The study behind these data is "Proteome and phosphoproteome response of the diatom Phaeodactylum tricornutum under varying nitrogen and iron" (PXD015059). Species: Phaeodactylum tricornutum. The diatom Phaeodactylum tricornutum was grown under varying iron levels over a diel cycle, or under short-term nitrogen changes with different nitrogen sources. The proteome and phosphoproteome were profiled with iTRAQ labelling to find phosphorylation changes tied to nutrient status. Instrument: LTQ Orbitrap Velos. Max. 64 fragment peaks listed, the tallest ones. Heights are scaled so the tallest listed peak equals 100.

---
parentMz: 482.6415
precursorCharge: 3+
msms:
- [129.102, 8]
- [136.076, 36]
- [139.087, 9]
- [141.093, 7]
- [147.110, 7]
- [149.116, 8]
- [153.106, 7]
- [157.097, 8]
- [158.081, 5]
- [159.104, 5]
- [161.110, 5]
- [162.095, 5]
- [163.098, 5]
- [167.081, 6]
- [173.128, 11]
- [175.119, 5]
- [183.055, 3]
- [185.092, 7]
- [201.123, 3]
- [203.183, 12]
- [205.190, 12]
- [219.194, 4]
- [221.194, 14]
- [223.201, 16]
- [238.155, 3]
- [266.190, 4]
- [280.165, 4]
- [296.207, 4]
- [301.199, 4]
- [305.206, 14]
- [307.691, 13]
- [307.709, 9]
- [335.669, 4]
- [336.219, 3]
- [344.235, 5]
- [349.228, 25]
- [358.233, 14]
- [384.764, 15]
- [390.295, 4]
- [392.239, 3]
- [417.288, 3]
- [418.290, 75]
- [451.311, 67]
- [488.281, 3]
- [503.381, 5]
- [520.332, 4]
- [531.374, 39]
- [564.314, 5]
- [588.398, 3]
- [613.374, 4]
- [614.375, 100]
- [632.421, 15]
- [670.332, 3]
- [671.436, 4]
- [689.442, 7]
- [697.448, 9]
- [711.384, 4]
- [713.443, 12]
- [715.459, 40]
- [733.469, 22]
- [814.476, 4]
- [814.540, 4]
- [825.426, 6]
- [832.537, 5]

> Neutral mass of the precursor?
Neutral mass: 1444.903 Da; formula: (m/z − 1.00728) × 3.

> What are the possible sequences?
(+304.21)-LLTTVYK(+304.21) (99%)

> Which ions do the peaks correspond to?
451.311 is y1; 614.375 is y2; 307.691 is y2++; 713.443 is y3; 418.290 is b1; 531.374 is b2; 632.421 is b3; 733.469 is b4; 832.537 is b5; 715.459 is b4-H2O; 390.295 is a1; 503.381 is a2; 173.128 is int. TV-CO; 201.123 is int. TV; 136.076 is imm(Y); 305.206 is cleaved tag